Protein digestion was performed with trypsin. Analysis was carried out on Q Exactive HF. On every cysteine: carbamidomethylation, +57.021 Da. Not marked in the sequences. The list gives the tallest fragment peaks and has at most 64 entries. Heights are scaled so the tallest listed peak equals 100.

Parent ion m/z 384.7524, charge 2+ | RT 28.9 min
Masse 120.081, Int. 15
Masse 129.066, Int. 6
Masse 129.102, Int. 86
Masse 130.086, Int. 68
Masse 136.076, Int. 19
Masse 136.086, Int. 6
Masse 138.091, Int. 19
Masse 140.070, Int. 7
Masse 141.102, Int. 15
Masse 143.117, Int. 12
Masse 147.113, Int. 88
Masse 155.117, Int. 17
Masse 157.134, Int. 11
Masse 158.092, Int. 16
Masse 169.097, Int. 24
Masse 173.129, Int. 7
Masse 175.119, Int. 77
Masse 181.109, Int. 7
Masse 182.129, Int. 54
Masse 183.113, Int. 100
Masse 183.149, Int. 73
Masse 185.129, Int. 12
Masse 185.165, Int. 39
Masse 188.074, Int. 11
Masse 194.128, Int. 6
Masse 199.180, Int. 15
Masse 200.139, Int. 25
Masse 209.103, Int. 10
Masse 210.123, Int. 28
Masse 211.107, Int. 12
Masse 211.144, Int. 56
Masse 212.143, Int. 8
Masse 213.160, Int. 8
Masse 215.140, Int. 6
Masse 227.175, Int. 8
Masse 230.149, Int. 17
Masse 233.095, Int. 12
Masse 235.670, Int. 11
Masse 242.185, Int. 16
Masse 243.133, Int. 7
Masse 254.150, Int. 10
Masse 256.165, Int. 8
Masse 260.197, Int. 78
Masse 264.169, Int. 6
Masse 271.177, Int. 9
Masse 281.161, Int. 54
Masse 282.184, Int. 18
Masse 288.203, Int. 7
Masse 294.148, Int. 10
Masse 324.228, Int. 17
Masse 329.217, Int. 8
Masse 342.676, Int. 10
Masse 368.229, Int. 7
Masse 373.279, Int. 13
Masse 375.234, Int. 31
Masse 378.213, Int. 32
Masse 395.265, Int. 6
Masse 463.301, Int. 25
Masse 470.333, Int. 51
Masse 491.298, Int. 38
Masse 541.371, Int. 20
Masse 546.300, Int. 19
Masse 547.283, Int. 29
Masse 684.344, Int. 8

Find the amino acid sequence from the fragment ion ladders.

Precursor m/z 384.7524, charge 2+, neutral mass 767.490 Da.

Beginning at water plus a proton (19.018), read the y ions from the C-terminus:
y1 147.113: +128.095 = K
y2 260.197: +113.084 = L/I
y3 373.279: +113.082 = L/I
y4 470.333: +97.054 = P
y5 541.371: +71.038 = A
Step from the final y ion to the whole peptide (MH+): 227.13 = perhaps A + R, or L/I + N, or Q + V (order unknown)

The steps fix [227.13]APLLK, where a mass stands for residues that they leave open. Each L may be isoleucine.

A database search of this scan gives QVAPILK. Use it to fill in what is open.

- QV: calculated 227.127, observed 227.13
Peptide mass: 767.491 Da (calculated).

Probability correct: 99%
Fragment assignments: 129.102 [y1-H2O], 130.086 [y1-NH3], 147.113 [y1], 200.139 [a2], 210.123 [b2-H2O], 211.107 [b2-NH3], 235.670 [y4^2+], 242.185 [y2-H2O], 260.197 [y2], 271.177 [a3], 281.161 [b3-H2O], 324.228 [internal-PIL], 373.279 [y3], 378.213 [b4-H2O], 395.265 [internal-APIL], 470.333 [y4], 491.298 [b5-H2O], 541.371 [y5]